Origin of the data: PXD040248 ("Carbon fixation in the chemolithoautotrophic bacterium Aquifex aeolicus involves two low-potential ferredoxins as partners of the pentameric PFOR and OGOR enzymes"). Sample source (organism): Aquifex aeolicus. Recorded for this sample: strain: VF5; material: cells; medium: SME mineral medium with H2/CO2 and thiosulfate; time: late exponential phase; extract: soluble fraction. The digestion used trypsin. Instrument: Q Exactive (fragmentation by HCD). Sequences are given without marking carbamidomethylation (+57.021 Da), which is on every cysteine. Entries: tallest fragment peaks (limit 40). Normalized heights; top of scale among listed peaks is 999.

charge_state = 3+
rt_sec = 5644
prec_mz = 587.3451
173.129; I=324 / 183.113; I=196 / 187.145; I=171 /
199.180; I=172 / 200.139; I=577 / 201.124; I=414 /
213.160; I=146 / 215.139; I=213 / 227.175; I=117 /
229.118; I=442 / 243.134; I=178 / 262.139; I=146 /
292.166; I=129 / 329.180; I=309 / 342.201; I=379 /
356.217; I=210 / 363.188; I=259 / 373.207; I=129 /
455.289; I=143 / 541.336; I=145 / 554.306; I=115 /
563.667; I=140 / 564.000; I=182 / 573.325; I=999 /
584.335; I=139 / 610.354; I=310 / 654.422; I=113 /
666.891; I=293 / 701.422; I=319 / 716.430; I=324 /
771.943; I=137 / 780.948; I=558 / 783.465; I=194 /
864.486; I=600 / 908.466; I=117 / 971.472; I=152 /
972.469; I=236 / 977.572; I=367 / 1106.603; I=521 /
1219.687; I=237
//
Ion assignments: 262.139 is y2 +DK, 363.188 is y3 +T, 573.325 is y5 +PI, 701.422 is y6 +K, 864.486 is y7 +Y, 977.572 is y8 +I, 1106.603 is y9 +E, 1219.687 is y10 +L, 610.354 is y10 2+, 666.891 is y11 2+ +L, 716.430 is y12 2+ +V, 780.948 is y13 2+ +E, 563.667 is y14 3+ +K, 200.139 is b2 +AK, 329.180 is b3 +E, 541.336 is b5 +VL, 654.422 is b6 +L, 783.465 is b7 +E, 771.943 is y13-H2O 2+, 183.113 is b2-NH3, 187.145 is IT-CO internal, 199.180 is LL-CO internal, 201.124 is EV-CO internal, 213.160 is VL internal, 215.139 is IT internal, 227.175 is LL internal, 229.118 is EV internal, 243.134 is LE internal, 292.166 is YK internal, 342.201 is EVL internal, 356.217 is LLE internal, 455.289 is EVLL internal, 564.000 is y14 3+ iso1
Matches:
1. AKEVLLEIYKPITDK: high
Modifications: none | Calculated monoisotopic mass: 1759.0131 Da | Precursor error: +0.2 ppm | Share of listed intensity explained: 89% | Bonds covered: 12 of 14 | Protein: UDP-glucose 6-dehydrogenase (nsd, O66443) | Position in protein: 178-192 | Measured neutral mass: 1759.013 Da | Order not fixed by the main ion series: P11-I12, D14-K15